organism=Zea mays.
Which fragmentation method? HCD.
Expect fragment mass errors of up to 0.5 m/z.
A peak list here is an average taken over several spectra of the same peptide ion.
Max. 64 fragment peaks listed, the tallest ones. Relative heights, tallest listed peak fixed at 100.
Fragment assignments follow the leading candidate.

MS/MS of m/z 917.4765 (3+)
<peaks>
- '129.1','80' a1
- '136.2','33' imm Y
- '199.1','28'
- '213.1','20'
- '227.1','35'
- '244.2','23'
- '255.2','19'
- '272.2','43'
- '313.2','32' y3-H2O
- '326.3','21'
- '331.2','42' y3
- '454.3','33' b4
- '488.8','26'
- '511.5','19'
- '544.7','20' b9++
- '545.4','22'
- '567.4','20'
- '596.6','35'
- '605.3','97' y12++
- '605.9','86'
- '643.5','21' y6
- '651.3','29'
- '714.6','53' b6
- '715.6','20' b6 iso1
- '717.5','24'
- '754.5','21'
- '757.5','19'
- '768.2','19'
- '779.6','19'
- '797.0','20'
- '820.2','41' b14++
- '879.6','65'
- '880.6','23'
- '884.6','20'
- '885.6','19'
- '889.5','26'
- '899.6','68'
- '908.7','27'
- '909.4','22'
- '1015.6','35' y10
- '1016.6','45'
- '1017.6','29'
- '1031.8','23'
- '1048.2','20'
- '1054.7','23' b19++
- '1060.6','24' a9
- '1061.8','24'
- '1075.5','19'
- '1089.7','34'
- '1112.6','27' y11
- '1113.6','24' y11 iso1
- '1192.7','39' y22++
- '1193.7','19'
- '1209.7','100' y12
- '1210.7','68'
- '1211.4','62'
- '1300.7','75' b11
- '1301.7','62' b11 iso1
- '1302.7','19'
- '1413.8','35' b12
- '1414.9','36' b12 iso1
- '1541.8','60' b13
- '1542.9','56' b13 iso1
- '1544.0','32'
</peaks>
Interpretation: RPLSPYPNYPDLKPPSSPTPSKPTN - good
Modifications: none | Calculated mass: 2749.4075 Da | Matched intensity: 47%